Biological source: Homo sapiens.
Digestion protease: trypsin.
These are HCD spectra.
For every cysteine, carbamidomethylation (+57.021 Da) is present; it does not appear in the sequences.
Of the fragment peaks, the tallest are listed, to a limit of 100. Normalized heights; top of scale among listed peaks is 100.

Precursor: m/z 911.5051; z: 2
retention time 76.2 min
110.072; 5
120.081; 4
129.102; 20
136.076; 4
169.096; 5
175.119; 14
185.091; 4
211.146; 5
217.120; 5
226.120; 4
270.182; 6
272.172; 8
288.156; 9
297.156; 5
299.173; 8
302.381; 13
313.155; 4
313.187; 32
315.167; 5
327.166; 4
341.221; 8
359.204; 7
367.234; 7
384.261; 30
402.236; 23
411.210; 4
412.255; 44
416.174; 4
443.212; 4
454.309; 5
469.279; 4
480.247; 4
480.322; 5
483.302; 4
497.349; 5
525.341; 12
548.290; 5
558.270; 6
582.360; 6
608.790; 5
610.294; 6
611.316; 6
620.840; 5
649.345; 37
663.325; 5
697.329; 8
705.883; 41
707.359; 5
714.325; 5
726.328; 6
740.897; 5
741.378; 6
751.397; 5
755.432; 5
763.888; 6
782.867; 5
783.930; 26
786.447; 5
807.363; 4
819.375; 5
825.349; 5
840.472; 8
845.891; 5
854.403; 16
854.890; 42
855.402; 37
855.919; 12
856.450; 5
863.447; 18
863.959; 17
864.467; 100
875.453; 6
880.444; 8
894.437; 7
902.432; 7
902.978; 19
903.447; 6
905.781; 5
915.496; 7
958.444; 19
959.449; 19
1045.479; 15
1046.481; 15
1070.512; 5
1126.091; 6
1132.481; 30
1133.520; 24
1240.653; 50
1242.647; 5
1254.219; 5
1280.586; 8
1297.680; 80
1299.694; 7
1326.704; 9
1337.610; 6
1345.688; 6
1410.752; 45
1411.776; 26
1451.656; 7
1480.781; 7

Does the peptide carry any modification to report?
None to report.

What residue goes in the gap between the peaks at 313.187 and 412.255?
That is a gap of 99.068, so it matches valine (V) (residue mass 99.068).

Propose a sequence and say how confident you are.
{"AALGVLGPEVEKEAVSPR": 0.99}

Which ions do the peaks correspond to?
175.119 y1 | 270.182 internal-LGV | 272.172 y2 | 313.187 b4 | 341.221 internal-ALGV | 359.204 y3 | 367.234 internal-VLGP | 384.261 a5 | 412.255 b5 | 497.349 a6 | 525.341 b6 | 582.360 b7 | 620.840 y11++ | 649.345 y12++ | 705.883 y13++ | 783.930 y15++ | 786.447 y7 | 840.472 y16++ | 915.496 y8 | 1240.653 y11 | 1297.680 y12 | 1410.752 y13

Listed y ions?
y1, y2, y3, y7, y8, y11, y12, y13, y15 and y16.

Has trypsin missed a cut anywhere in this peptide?
Missed sites: 1, after K12.

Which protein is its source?
Mitogen-activated protein kinase kinase kinase 6 (MAP3K6, O95382), residues 1114 to 1131.

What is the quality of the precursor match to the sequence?
Compared with the calculated m/z (911.5071), the error amounts to -2.2 ppm.